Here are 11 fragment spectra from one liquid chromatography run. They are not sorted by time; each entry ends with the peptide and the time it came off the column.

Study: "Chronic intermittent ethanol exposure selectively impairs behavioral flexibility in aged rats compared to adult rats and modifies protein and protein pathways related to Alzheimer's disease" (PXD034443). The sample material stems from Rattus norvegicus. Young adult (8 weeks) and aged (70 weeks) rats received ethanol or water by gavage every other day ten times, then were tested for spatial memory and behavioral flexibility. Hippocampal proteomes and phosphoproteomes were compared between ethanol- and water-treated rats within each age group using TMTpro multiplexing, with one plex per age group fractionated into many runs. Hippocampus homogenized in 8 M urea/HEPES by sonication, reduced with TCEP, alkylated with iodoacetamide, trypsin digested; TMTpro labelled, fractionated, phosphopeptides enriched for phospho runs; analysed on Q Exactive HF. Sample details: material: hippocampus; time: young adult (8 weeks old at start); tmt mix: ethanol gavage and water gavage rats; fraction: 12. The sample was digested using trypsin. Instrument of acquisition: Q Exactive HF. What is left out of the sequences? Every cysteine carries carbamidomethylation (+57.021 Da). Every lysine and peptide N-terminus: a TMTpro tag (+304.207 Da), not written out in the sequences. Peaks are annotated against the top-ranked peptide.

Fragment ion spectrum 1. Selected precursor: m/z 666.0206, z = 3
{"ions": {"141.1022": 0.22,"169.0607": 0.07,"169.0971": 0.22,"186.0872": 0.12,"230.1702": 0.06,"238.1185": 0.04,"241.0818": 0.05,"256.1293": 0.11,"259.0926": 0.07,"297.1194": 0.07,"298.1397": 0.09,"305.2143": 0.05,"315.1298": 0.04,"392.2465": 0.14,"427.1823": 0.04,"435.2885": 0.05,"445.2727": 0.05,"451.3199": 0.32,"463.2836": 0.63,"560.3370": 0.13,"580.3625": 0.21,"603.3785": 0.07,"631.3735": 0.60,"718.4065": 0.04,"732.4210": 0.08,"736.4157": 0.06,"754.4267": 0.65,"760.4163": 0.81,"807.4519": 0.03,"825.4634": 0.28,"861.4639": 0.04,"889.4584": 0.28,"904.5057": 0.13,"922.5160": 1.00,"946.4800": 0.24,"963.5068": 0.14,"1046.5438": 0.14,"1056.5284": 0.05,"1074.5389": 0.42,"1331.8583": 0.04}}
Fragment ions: 141.10 [AP-CO internal], 169.10 [AP internal], 186.09 [GQ internal], 238.12 [PAS-H2O internal], 241.08 [EE-H2O internal], 256.13 [PAS internal], 259.09 [EE internal], 297.12 [EGQ-H2O internal], 298.14 [PAE internal], 305.21 [cleaved tag], 315.13 [EGQ internal], 392.25 [b1], 427.18 [PAEE internal], 435.29 [a2], 445.27 [b2-H2O], 451.32 [y1], 463.28 [b2], 560.34 [b3], 580.36 [y2], 603.38 [a4], 631.37 [b4], 732.42 [a5], 736.42 [y4-H2O], 754.43 [y4], 760.42 [b5], 807.45 [y5-H2O], 825.46 [y5], 861.46 [a6], 889.46 [b6], 904.51 [y6-H2O], 922.52 [y6], 946.48 [b7], 1046.54 [a8], 1056.53 [b8-H2O], 1074.54 [b8]
First choice: SAPAEEGQPASSEK (99%)
RT (min): 35.9

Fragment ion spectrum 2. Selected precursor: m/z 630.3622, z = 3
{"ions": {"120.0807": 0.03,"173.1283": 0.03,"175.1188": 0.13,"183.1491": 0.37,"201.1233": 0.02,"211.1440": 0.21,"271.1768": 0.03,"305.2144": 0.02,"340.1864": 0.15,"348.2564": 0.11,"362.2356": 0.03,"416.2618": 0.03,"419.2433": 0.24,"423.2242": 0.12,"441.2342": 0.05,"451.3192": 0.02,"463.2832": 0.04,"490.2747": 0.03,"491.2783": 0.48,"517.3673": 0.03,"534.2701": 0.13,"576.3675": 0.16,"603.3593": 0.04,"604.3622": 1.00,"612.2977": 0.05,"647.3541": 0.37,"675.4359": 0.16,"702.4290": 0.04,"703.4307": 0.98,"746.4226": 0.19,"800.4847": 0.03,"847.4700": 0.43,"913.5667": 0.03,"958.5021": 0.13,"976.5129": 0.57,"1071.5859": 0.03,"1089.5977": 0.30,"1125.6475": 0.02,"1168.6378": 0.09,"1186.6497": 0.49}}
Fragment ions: 173.13 [TV-CO internal], 175.12 [y1], 183.15 [PL-CO internal], 201.12 [TV internal], 211.14 [PL internal], 271.18 [y2-NH3], 305.21 [cleaved tag], 340.19 [PLE internal], 362.24 [b1], 419.24 [y3], 441.23 [PLET internal], 463.28 [a2], 491.28 [b2], 534.27 [y4], 576.37 [a3], 604.36 [b3], 647.35 [y5], 675.44 [a4], 703.43 [b4], 746.42 [y6], 800.48 [b5], 847.47 [y7], 913.57 [b6], 958.50 [y8-H2O], 976.51 [y8], 1071.59 [y9-H2O], 1089.60 [y9], 1125.65 [b8-H2O], 1168.64 [y10-H2O], 1186.65 [y10]
First choice: GELVPLETVLDMLR (99%)
RT (min): 106.6

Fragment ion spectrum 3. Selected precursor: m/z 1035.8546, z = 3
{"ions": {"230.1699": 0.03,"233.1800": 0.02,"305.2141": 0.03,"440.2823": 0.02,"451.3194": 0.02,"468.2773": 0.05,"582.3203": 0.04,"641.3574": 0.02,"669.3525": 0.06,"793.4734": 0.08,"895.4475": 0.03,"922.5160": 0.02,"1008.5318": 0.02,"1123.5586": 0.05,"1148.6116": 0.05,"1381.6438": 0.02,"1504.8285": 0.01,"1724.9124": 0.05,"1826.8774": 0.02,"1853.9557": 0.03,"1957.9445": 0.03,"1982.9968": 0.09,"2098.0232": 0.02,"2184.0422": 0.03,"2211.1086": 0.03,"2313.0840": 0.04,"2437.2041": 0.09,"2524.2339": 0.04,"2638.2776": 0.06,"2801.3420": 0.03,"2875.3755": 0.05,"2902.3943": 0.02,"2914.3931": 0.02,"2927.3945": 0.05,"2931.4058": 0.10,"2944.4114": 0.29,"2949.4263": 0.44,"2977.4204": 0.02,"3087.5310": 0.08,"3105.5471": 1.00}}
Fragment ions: 305.21 [cleaved tag], 440.28 [a1], 451.32 [y1], 468.28 [b1], 582.32 [b2], 641.36 [a3], 669.35 [b3], 793.47 [y5], 895.45 [b5], 922.52 [y6], 1008.53 [b6], 1123.56 [b7], 1148.61 [y8], 1381.64 [b9], 1504.83 [y11], 1724.91 [y13], 1853.96 [y14], 1957.94 [b14], 1983.00 [y15], 2098.02 [y16], 2184.04 [b16], 2211.11 [y17], 2313.08 [b17], 2437.20 [y19], 2524.23 [y20], 2638.28 [y21], 3105.55 [precursor]
First choice: YNSPELDEEGYSIRPEEPGSTK (99%)
RT (min): 62.4

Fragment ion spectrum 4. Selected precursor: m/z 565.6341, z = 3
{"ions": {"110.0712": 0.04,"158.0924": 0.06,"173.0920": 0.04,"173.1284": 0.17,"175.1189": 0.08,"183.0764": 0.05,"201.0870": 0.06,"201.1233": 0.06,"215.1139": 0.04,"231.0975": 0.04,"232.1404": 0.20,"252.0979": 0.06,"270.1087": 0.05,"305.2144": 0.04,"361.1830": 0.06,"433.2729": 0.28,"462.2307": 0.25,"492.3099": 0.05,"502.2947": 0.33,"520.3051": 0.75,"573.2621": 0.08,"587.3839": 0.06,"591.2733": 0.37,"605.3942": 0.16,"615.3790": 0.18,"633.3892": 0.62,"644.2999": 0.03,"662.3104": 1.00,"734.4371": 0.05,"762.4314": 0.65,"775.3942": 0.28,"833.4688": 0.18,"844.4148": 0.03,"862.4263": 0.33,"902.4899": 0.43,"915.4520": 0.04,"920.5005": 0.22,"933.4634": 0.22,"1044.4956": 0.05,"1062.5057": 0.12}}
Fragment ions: 158.09 [y1-NH3], 173.09 [EA-CO internal], 173.13 [SL-CO internal], 175.12 [y1], 183.08 [EA-H2O internal], 201.09 [EA internal], 201.12 [SL internal], 215.11 [y2-NH3], 231.10 [ET internal], 232.14 [y2], 305.21 [cleaved tag], 361.18 [y3], 433.27 [b1], 462.23 [y4], 492.31 [a2], 502.29 [b2-H2O], 520.31 [b2], 573.26 [y5-H2O], 591.27 [y5], 605.39 [a3], 615.38 [b3-H2O], 633.39 [b3], 644.30 [y6-H2O], 662.31 [y6], 734.44 [a4], 762.43 [b4], 775.39 [y7], 833.47 [b5], 844.41 [y8-H2O], 862.43 [y8], 902.49 [b6-H2O], 915.45 [y9-H2O], 920.50 [b6], 933.46 [y9], 1044.50 [y10-H2O], 1062.51 [y10]
First choice: QSLEASLAETEGR (99%)
RT (min): 58.2

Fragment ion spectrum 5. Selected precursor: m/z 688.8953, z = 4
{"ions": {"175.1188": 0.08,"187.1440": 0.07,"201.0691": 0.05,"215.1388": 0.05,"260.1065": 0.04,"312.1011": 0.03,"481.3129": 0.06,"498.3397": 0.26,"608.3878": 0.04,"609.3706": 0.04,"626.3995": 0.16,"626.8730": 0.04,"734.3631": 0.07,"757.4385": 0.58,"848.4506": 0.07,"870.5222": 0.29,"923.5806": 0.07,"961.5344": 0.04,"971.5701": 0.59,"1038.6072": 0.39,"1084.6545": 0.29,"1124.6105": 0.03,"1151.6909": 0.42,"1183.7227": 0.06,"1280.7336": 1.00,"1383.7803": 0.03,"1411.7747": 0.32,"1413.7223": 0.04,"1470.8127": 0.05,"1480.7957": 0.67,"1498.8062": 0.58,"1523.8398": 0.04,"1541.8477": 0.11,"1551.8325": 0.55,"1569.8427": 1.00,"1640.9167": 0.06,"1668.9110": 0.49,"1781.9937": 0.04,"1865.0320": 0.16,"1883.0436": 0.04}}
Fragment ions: 175.12 [y1], 187.14 [IT-CO internal], 215.14 [IT internal], 260.11 [MQ internal], 481.31 [y4-NH3], 498.34 [y4], 609.37 [y5-NH3], 626.40 [y5], 757.44 [y6], 870.52 [y7], 923.58 [b3], 971.57 [y8], 1038.61 [b4], 1084.65 [y9], 1151.69 [b5], 1183.72 [y10], 1280.73 [b6], 1383.78 [a7], 1411.77 [b7], 1470.81 [a8], 1480.80 [b8-H2O], 1498.81 [b8], 1541.85 [a9], 1551.83 [b9-H2O], 1569.84 [b9], 1640.92 [a10], 1668.91 [b10], 1781.99 [b11], 1865.03 [b12-H2O], 1883.04 [b12]
First choice: AKDDLEMSAVITIMQPILR (99%)
RT (min): 99.6

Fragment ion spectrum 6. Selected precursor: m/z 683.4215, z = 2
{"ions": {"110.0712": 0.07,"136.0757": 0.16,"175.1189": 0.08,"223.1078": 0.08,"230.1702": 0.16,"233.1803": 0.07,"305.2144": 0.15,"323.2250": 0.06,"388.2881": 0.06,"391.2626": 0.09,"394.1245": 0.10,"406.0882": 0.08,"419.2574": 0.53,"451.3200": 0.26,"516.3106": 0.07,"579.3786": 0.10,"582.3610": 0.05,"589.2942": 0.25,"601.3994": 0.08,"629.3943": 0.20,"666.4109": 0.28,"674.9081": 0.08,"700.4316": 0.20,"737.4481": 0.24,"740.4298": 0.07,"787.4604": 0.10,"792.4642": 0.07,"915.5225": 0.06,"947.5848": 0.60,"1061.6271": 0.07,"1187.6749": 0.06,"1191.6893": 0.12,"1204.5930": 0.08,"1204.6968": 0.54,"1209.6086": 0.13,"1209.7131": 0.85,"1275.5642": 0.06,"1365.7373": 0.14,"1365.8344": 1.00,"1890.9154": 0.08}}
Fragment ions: 305.21 [cleaved tag], 391.26 [a1], 419.26 [b1], 451.32 [y1], 516.31 [b2], 579.38 [y2], 601.40 [a3], 629.39 [b3], 666.41 [y3], 674.91 [precursor-NH3(2+)], 700.43 [b4], 737.45 [y4], 787.46 [b5], 915.52 [b6], 947.58 [y6], 1365.83 [precursor]
First choice: NPLASQK (99%)
RT (min): 46.9

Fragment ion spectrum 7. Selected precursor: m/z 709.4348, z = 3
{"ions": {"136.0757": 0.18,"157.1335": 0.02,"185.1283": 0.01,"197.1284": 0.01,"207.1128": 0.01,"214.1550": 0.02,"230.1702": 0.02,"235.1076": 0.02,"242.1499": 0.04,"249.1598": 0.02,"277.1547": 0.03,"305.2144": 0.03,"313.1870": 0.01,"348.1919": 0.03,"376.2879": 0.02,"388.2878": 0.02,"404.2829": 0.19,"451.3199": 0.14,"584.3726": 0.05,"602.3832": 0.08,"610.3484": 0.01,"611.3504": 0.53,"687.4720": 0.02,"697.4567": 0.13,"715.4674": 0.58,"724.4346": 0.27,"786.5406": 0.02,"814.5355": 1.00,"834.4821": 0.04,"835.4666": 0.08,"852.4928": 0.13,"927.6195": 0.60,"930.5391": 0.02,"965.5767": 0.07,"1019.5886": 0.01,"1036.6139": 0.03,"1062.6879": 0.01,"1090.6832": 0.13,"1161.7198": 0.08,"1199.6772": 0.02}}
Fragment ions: 136.08 [Imm-Y], 157.13 [AL-CO internal], 185.13 [AL internal], 207.11 [YA-CO internal], 214.16 [LQ-CO internal], 235.11 [YA internal], 242.15 [LQ internal], 249.16 [LY-CO internal], 277.15 [LY internal], 305.21 [cleaved tag], 313.19 [ALQ internal], 348.19 [LYA internal], 376.29 [a1], 404.28 [b1], 451.32 [y1], 584.37 [b3-H2O], 602.38 [b3], 611.35 [y2], 687.47 [a4], 697.46 [b4-H2O], 715.47 [b4], 724.43 [y3], 786.54 [a5], 814.54 [b5], 834.48 [y4-H2O], 835.47 [y4-NH3], 852.49 [y4], 927.62 [b6], 965.58 [y5], 1019.59 [y6-NH3], 1036.61 [y6], 1062.69 [a7], 1090.68 [b7], 1161.72 [b8], 1199.68 [y7]
First choice: VPTLVLYALQICK (99%)
RT (min): 103.8

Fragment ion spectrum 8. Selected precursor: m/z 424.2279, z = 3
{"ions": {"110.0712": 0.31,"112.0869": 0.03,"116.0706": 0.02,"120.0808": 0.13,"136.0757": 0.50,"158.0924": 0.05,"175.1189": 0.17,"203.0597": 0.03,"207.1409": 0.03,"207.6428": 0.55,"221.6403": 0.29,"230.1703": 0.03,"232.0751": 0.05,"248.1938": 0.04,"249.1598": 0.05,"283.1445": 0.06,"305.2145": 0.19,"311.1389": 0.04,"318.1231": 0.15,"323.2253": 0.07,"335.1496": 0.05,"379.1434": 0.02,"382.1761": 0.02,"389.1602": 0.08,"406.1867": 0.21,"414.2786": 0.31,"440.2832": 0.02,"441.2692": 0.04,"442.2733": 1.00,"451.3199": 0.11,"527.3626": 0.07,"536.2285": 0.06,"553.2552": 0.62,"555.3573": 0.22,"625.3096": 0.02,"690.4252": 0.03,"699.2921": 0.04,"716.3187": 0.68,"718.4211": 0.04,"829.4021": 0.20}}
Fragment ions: 110.07 [Imm-H], 112.09 [Imm-R-NH3], 120.08 [Imm-F], 136.08 [Imm-Y], 158.09 [y1-NH3], 175.12 [y1], 221.64 [b1(2+)], 232.08 [AC internal], 283.14 [YF-CO internal], 305.21 [cleaved tag], 311.14 [YF internal], 318.12 [y2-NH3], 335.15 [y2], 379.14 [FAC internal], 382.18 [YFA internal], 389.16 [y3-NH3], 406.19 [y3], 414.28 [a1], 442.27 [b1], 527.36 [a2], 536.23 [y4-NH3], 553.26 [y4], 555.36 [b2], 690.43 [a3], 699.29 [y5-NH3], 716.32 [y5], 718.42 [b3], 829.40 [y6]
First choice: HLYFACR (99%)
RT (min): 41.6

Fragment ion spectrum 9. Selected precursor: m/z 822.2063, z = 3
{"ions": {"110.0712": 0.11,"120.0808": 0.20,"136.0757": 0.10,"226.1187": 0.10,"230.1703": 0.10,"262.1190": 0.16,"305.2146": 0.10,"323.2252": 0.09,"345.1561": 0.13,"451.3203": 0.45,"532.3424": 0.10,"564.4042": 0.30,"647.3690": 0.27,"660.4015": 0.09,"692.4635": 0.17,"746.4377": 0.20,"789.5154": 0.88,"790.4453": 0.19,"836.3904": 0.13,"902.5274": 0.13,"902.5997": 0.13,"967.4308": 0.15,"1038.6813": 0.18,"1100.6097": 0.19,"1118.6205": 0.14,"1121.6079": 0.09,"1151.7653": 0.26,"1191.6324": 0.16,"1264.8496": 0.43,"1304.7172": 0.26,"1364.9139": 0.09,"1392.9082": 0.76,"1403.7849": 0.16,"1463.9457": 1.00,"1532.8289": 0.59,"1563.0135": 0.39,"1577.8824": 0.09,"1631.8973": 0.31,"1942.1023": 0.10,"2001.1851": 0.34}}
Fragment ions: 226.12 [PQ internal], 305.21 [cleaved tag], 451.32 [y1], 564.40 [y2], 692.46 [y3], 789.52 [y4], 902.60 [y5], 1038.68 [b4], 1151.77 [b5], 1264.85 [b6], 1364.91 [a7], 1392.91 [b7], 1463.95 [b8], 1563.01 [b9]
First choice: KSLTLLQAVLPQIK (99%)
RT (min): 93.4

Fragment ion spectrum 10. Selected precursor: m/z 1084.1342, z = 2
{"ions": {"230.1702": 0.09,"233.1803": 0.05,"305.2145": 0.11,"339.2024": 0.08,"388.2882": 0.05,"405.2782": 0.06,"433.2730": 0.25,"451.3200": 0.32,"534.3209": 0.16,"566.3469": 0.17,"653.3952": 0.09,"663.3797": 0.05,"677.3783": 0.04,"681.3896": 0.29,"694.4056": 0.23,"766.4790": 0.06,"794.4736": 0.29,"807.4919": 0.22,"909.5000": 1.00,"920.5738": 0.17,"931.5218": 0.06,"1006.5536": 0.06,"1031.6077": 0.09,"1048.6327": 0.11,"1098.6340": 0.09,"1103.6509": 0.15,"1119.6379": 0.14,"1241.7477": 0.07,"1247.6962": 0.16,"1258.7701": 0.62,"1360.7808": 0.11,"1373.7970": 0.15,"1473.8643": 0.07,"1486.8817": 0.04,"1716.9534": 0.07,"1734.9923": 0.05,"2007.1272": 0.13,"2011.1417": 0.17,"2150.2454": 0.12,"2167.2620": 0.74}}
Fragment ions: 305.21 [cleaved tag], 339.20 [PLQ internal], 405.28 [a1], 433.27 [b1], 451.32 [y1], 534.32 [b2], 566.35 [y2], 653.40 [a3], 663.38 [b3-H2O], 677.38 [y3-NH3], 681.39 [b3], 694.41 [y3], 766.48 [a4], 794.47 [b4], 807.49 [y4], 909.50 [b5], 920.57 [y5], 1006.55 [b6], 1031.61 [y6-NH3], 1048.63 [y6], 1119.64 [b7], 1241.75 [y8-NH3], 1247.70 [b8], 1258.77 [y8], 1360.78 [b9], 1373.80 [y9], 1473.86 [b10], 1486.88 [y10], 1716.95 [b12], 1734.99 [y12], 2167.26 [precursor]
First choice: QTFIDPLQLLQDK (99%)
RT (min): 100.8

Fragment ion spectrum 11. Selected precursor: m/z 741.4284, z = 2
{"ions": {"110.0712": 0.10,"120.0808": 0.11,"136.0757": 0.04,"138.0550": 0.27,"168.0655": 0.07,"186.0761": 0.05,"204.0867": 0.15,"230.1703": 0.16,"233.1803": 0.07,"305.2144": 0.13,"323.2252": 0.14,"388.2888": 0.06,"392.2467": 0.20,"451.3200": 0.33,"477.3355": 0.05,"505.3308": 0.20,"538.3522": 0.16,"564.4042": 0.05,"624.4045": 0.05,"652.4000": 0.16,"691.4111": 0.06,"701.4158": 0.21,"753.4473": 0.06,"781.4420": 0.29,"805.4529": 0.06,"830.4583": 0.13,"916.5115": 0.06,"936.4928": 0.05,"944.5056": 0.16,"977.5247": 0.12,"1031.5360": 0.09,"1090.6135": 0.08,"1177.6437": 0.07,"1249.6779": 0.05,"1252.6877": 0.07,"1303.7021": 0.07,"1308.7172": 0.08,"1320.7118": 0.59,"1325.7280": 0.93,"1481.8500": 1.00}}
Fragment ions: 120.08 [Imm-F], 136.08 [Imm-Y], 305.21 [cleaved tag], 392.25 [b1], 451.32 [y1], 477.34 [a2], 505.33 [b2], 538.35 [y2], 624.40 [a3], 652.40 [b3], 701.42 [y3], 753.45 [a4], 781.44 [b4], 830.46 [y4], 916.51 [a5], 944.51 [b5], 977.52 [y5], 1031.54 [b6], 1090.61 [y6], 1481.85 [precursor]
First choice: SLFEYSK (99%)
RT (min): 69.6